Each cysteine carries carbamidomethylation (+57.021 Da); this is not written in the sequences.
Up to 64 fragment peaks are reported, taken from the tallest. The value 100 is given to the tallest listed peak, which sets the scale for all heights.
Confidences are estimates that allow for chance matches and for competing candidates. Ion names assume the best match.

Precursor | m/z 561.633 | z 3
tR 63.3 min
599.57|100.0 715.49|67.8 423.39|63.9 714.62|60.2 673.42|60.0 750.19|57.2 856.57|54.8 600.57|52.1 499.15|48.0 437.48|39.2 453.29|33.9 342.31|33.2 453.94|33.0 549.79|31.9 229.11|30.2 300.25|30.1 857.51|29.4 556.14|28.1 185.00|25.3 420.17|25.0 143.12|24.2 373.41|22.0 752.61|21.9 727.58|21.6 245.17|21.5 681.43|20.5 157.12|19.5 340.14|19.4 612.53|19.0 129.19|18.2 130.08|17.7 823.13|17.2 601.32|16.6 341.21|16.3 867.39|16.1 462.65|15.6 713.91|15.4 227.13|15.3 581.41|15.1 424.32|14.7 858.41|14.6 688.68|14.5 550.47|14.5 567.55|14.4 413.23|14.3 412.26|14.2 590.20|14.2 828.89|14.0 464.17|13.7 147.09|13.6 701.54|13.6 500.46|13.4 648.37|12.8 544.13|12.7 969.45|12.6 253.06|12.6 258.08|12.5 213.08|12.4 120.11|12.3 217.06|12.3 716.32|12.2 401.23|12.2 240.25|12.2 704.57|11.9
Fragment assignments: 599.57 -> y5, 714.62 -> y6, 856.57 -> b8, 600.57 -> y5 isotope, 857.51 -> b8 isotope, 373.41 -> y3, 727.58 -> b7, 612.53 -> b6, 129.19 -> y1-18, 412.26 -> b4, 147.09 -> y1, 969.45 -> b9
Possible sequences:
1. KGPESLDEIDPEILK, 0.99
Mods: none
Monoisotopic mass: 1681.8774 Da
Bonds covered: 8 of 14
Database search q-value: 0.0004
Observed mass: 1681.877 Da

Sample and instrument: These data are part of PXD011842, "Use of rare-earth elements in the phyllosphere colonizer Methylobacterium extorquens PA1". Sample from Methylorubrum extorquens PA1. Conditions of this sample: strain: PA1; material: bacterial cells. The sample was digested using trypsin. Acquired on Orbitrap Fusion with HCD. Low-resolution MS/MS; allow 0.5 m/z on fragment masses.